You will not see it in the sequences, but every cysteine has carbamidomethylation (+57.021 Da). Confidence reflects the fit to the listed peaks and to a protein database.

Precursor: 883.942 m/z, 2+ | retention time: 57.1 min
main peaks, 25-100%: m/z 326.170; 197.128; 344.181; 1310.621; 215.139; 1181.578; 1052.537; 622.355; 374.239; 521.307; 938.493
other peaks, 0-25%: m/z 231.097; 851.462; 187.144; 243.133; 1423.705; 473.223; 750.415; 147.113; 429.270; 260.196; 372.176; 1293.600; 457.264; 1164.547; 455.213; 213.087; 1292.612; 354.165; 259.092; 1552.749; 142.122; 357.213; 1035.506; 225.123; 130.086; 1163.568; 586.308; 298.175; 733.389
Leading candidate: LTEIEENSTQTFNIK
Confidence: very strong
Modified residues: none
Theoretical neutral mass: 1765.8734 Da
Intensity explained: 97%
Bond coverage: 13 of 14
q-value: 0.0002
Protein's organism: Segatella baroniae
Neutral mass: 1765.869 Da
Identified fragments:
y1-17: 130.09
y1: 147.11
a2: 187.14
b2-18: 197.13
TE-18 internal: 213.09
b2: 215.14
EI-18 internal: 225.12
TE internal: 231.10
EI internal: 243.13
EE internal: 259.09
y2: 260.20
b3-18: 326.17
b3: 344.18
EIE-18 internal: 354.17
y3-17: 357.21
EIE internal: 372.18
y3: 374.24
a4: 429.27
b4: 457.26
TEIE internal: 473.22
y4: 521.31
b5: 586.31
y5: 622.36
y6-17: 733.39
y6: 750.42
y7: 851.46
y8: 938.49
y9-17: 1035.51
y9: 1052.54
y10-18: 1163.57
y10-17: 1164.55
y10: 1181.58
y11-18: 1292.61
y11-17: 1293.60
y11: 1310.62
y12: 1423.71
y13: 1552.75

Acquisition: In terms of species, the sample is from Segatella baroniae B14. Sample details: strain: B14; material: cells; medium: M2-B. The peptides result from digestion with trypsin. The measurements used Q Exactive HF as the mass spectrometer and HCD for fragmentation.